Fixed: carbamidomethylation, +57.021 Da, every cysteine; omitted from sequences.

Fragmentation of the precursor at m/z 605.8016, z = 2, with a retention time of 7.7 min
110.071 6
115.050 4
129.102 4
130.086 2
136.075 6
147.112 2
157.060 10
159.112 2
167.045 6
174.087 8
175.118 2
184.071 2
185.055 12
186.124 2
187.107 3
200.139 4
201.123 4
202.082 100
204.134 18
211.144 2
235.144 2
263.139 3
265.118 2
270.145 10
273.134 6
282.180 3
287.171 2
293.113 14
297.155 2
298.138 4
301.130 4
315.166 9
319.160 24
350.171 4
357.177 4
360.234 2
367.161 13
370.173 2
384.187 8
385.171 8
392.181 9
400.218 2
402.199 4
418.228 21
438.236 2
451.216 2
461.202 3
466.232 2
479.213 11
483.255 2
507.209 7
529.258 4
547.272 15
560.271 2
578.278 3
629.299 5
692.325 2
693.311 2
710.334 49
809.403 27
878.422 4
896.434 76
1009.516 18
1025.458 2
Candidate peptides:
1) SNISVYEVDGK (firm)
Bond coverage: 9 of 10
Order not shown by the fragments: S1-N2
Peak annotations: {"202.08": "b2+", "896.43": "y8+", "710.33": "y6+", "809.40": "y7+", "319.16": "y3+", "418.23": "y4+", "1009.52": "y9+", "204.13": "y2+", "547.27": "y5+", "293.11": "int. YE", "185.06": "b2-NH3+", "479.21": "int. SVYE", "315.17": "b3+", "392.18": "int. VYE", "385.17": "b4-NH3+", "384.19": "b4-H2O+", "174.09": "a2+", "507.21": "int. YEVD", "136.08": "imm(Y)", "529.26": "y5-H2O+", "129.10": "y1-H2O+", "201.12": "int. IS", "350.17": "int. SVY", "878.42": "y8-H2O+", "298.14": "b3-NH3+", "402.20": "b4+", "263.14": "int. VY", "187.11": "y2-NH3+", "265.12": "int. YE-CO", "400.22": "y4-H2O+", "147.11": "y1+", "297.16": "b3-H2O+", "693.31": "y6-NH3+", "483.26": "b5-H2O+", "287.17": "a3+", "186.12": "y2-H2O+", "184.07": "b2-H2O+", "692.33": "y6-H2O+", "130.09": "y1-NH3+", "235.14": "int. VY-CO"}

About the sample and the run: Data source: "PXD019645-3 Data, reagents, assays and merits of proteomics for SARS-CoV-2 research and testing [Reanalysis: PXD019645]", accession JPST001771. The sample: material: cells. The sample was digested using trypsin. MS/MS acquired on Orbitrap Fusion Lumos.